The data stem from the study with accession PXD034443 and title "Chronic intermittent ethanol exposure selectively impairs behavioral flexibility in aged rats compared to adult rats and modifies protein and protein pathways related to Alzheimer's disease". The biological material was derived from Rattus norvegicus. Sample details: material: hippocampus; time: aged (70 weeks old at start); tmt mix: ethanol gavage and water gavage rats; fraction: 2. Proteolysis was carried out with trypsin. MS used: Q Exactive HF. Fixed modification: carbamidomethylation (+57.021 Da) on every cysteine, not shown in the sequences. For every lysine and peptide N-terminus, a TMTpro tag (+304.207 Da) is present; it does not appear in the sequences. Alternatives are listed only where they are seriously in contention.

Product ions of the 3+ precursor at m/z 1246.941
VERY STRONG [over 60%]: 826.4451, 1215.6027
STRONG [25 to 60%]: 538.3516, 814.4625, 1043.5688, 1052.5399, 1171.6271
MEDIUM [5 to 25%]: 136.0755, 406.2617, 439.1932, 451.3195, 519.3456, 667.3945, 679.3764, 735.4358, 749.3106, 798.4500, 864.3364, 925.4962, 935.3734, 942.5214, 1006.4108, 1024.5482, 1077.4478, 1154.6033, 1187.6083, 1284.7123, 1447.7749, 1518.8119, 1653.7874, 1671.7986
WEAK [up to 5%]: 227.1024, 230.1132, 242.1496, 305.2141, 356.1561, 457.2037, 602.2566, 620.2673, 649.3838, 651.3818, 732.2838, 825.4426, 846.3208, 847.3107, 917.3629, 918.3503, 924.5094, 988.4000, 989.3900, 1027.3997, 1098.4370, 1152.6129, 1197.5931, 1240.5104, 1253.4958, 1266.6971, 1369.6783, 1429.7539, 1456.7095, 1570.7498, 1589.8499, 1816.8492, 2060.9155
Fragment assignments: y1 at 451.3195, y2 at 538.3516, y3 at 667.3945, y4 at 814.4625, y5 at 942.5214, y6 at 1043.5688, y7 at 1171.6271, y8 at 1284.7123, y9 at 1447.7749, y10 at 1518.8119, y11 at 1589.8499, b1 at 406.2617, b2 at 519.3456, b3 at 679.3764, b4 at 826.4451, b6 at 1052.5399, b7 at 1215.6027, b9 at 1369.6783, b10 at 1456.7095, b11 at 1570.7498, b12 at 1671.7986, y3-H2O at 649.3838, y5-H2O at 924.5094, y5-NH3 at 925.4962, y7-NH3 at 1154.6033, y8-H2O at 1266.6971, y9-H2O at 1429.7539, b7-H2O at 1197.5931, b12-H2O at 1653.7874, b13-H2O at 1816.8492, b15-H2O at 2060.9155, a3 at 651.3818, a4 at 798.4500, a6 at 1024.5482, a7 at 1187.6083, internal PE at 227.1024, internal QT at 230.1132, internal IQ at 242.1496, internal PGSN at 356.1561, internal PGSNT at 457.2037, internal PGSNTY at 620.2673, Y immonium at 136.0755, cleaved tag at 305.2141
Top hit: TICFPEYPGSNTYEDAAAYIQTQFESK (confidence 99%)
PTMs: only the fixed ones
Molecular formula: C156[13C]14H250N34[15N]4O54S
Calculated monoisotopic mass: 3737.8056 Da
Matched intensity: 85%
Bond coverage: 21 of 26
Protein match: Guanine nucleotide-binding protein G(o) subunit alpha (Gnao1, P59215)
Residues: 285-311
Species: Rattus norvegicus
Cleavage: one end was not made by the enzyme